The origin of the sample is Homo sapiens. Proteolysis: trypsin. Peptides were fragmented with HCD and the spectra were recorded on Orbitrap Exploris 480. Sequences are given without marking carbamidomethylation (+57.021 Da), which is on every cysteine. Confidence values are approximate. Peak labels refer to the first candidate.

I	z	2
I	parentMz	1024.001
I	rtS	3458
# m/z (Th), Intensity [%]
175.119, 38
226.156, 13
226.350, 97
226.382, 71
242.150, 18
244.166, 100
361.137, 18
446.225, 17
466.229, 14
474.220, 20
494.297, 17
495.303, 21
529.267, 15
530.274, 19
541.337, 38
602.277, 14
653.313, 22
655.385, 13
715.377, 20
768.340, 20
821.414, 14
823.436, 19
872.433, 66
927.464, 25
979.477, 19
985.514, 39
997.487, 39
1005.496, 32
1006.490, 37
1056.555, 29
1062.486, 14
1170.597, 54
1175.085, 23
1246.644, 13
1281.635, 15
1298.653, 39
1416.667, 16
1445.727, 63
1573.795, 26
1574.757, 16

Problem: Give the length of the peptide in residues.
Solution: Peptide length = 19 residues.

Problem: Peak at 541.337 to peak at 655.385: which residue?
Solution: Between the peaks lies a gap of 114.048, matching asparagine (N), for which the residue mass is 114.043.

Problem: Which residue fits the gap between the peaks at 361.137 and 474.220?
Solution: Observed difference: 113.083. Matching residue: leucine or isoleucine (L/I). Residue mass: 113.084.

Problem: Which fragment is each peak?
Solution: 244.17 (y2 +PK), 541.34 (y5 +PSL), 655.39 (y6 +N), 872.43 (y8 +GC), 985.51 (y9 +L), 1056.56 (y10 +A), 1170.60 (y11 +N), 1298.65 (y12 +Q), 1445.73 (y13 +F), 1573.80 (y14 +Q), 361.14 (b4), 474.22 (b5 +L), 602.28 (b6 +Q), 1062.49 (b10), 226.16 (y2-H2O), 1281.64 (y12-NH3), 446.23 (a5), 242.15 (int. LQ)

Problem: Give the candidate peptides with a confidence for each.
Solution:
  SSEGLQFQNALGCNPSLPK | very strong, 99%

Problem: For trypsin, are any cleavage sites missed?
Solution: None were missed.

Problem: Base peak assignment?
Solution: The peak at m/z 244.166 is y2: the last 2 residues (PK), charge 1+.